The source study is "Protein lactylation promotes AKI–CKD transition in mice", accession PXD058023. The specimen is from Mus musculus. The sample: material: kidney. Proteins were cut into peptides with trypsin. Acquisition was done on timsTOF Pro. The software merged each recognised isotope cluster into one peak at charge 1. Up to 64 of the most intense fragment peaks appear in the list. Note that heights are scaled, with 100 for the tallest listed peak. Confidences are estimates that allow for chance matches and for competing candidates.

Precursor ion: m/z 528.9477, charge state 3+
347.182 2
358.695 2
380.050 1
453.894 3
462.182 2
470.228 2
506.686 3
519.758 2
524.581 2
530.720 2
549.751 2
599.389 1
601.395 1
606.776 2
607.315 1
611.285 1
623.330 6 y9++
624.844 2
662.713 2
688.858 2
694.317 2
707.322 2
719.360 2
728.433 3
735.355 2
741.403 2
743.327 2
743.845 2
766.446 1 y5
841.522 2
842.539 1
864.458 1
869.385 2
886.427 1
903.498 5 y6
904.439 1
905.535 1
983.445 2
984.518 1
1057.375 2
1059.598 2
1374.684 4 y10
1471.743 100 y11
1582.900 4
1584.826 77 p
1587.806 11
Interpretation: IPENVEHYK[hydroxyisobutyryl]ELK, 0.25; alternatively IPENVEHYKELK[hydroxyisobutyryl], 0.10